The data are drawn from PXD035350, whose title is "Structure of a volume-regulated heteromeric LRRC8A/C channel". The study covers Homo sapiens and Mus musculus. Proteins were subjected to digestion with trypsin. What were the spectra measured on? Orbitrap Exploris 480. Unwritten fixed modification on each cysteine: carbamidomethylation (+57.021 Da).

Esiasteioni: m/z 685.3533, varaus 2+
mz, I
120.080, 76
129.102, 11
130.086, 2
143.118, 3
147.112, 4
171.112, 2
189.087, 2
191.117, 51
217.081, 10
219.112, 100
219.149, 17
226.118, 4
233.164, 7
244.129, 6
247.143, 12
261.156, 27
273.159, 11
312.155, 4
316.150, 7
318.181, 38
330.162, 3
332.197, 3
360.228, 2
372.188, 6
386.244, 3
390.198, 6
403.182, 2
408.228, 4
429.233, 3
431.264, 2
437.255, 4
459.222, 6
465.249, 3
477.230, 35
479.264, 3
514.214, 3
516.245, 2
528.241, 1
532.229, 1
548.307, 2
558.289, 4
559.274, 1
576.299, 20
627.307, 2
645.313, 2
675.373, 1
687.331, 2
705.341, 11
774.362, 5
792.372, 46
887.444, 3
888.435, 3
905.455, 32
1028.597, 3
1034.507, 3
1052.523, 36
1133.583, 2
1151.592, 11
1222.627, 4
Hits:
- FAVFLSEVSENK - 99%
PTMs: none
Theoretical neutral mass: 1368.6925 Da
Explained intensity: 91%
Precursor neutral mass: 1368.692 Da
Annotated peaks: 219.112 (b2+) | 120.080 (imm(F)) | 191.117 (a2+) | 792.372 (y7+) | 318.181 (b3+) | 1052.523 (y9+) | 477.230 (y4+) | 905.455 (y8+) | 261.156 (y2+) | 576.299 (y5+) | 219.149 (internal VF-CO) | 247.143 (internal VF) | 1151.592 (y10+) | 129.102 (y1-H2O+) | 705.341 (y6+) | 217.081 (internal SE) | 316.150 (internal SEV) | 244.129 (y2-NH3+) | 459.222 (y4-H2O+) | 372.188 (y3-H2O+) | 390.198 (y3+) | 774.362 (y7-H2O+) | 147.112 (y1+) | 558.289 (y5-H2O+) | 1222.627 (y11+) | 437.255 (a4+) | 465.249 (b4+) | 1034.507 (y9-H2O+) | 887.444 (y8-H2O+) | 143.118 (internal AV-CO) | 888.435 (y8-NH3+) | 429.233 (internal LSEV) | 687.331 (y6-H2O+) | 360.228 (internal VFL) | 431.264 (internal AVFL) | 403.182 (internal SEVS) | 171.112 (internal AV) | 130.086 (y1-NH3+) | 1133.583 (y10-H2O+) | 189.087 (internal SE-CO) | 559.274 (y5-NH3+)